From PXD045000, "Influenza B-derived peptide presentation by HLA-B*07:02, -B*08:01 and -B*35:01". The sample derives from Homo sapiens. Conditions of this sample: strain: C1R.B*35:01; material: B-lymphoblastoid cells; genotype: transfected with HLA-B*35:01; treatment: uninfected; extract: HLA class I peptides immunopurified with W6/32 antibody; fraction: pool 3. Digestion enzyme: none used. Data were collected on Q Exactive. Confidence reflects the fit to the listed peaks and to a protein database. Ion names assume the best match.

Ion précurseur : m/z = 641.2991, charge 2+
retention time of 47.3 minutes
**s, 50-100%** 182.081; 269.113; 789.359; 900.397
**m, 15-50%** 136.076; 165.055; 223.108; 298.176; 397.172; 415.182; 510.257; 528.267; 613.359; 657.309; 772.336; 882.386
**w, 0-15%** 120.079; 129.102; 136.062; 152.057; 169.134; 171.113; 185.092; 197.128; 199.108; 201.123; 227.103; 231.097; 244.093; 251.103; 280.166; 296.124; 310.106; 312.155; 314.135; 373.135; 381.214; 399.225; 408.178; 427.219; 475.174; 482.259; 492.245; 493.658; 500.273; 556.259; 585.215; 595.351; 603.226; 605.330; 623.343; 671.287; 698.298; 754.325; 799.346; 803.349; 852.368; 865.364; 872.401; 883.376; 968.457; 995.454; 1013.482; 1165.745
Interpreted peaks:
* 182.081 = y1+
* 269.113 = y2+
* 510.257 = y4+
* 754.325 = y6+
* 883.376 = y7+
* 199.108 = b2+
* 298.176 = b3+
* 399.225 = b4+
* 528.267 = b5+
* 657.309 = b6+
* 772.336 = b7+
* 900.397 = b8+
* 1013.482 = b9+
* 251.103 = y2-H2O+
* 492.245 = y4-H2O+
* 865.364 = y7-H2O+
* 280.166 = b3-H2O+
* 381.214 = b4-H2O+
* 882.386 = b8-H2O+
* 171.113 = a2+
* 500.273 = a5+
* 872.401 = a8+
* 169.134 = int PV-CO
* 197.128 = int PV
* 201.123 = int VT
* 231.097 = int TE
* 244.093 = int DQ
* 373.135 = int EDQ
* 427.219 = int PVTE
* 556.259 = int PVTEE
* 671.287 = int PVTEED
* 136.076 = Imm-Y
Call: TPVTEEDQISY - firm
PTMs: none | Elemental formula: C55H84N12O23 | Calculated monoisotopic mass: 1280.5772 Da | Error: +5.0 ppm | Share of listed intensity explained: 66% | Protein: PHD finger protein 3 (PHF3, Q92576) | Position in protein: 1275-1285 | Species: Homo sapiens | Order not fixed by the main ion series: T1-P2